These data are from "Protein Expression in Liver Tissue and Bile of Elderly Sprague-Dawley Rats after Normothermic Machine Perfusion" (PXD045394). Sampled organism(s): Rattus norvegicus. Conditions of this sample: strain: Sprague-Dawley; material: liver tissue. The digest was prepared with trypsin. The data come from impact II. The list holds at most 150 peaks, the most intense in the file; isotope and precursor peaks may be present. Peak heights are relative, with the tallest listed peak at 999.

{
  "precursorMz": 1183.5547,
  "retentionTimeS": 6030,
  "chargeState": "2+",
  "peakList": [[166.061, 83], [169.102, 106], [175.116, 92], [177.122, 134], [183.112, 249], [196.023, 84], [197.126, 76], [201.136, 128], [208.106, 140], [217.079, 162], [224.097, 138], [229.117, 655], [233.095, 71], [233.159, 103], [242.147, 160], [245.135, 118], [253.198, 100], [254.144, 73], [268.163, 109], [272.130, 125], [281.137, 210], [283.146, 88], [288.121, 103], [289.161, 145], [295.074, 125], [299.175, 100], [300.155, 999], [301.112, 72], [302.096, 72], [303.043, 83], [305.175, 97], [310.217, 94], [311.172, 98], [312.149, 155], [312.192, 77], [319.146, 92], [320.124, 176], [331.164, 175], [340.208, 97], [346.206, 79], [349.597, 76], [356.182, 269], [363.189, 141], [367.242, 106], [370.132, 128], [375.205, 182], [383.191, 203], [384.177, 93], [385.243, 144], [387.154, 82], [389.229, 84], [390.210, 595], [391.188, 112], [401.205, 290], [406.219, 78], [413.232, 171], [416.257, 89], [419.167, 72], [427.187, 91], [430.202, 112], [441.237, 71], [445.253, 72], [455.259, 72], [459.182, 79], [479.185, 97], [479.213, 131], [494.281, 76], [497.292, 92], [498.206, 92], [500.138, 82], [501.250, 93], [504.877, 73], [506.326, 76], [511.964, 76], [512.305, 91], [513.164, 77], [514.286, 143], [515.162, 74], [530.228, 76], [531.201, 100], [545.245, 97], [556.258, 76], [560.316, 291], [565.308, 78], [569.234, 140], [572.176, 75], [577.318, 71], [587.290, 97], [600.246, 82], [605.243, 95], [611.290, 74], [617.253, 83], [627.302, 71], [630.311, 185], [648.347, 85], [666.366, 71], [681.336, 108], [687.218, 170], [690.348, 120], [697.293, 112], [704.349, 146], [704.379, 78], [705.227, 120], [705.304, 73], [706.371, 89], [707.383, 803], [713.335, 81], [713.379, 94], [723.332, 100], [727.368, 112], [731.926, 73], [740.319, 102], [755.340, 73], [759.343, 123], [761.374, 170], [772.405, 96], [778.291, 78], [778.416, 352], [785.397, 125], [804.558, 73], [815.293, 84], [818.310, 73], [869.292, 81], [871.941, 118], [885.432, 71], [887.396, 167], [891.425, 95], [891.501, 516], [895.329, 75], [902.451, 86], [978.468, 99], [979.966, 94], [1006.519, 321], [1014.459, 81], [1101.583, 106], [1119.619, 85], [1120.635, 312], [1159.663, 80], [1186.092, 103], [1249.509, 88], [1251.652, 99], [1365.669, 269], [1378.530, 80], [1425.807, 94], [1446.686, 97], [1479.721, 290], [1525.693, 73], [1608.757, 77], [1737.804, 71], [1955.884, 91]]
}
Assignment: LDAITDEENDMLDLAFGLTNR
Confidence: near certain, 99%
Modifications: none
Precursor mass error: -6.7 ppm
Bond coverage: 17 of 20
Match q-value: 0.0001
Protein match: Adrenodoxin, mitochondrial (Fdx1, P24483)
Residues: 131-151
Marked peaks:
300.155	b3
707.383	y6
229.117	b2
390.210	y3
891.501	y8
778.416	y7
1006.519	y9
560.316	y5
1479.721	y13
401.205	int(DAIT)
1365.669	y12
413.232	b4
887.396	b8
289.161	y2
385.243	a4
514.286	b5
272.130	y2-NH3
690.348	y6-NH3
1101.583	y10-H2O
175.116	y1
1119.619	y10
1608.757	y14
611.290	b6-H2O
1737.804	y15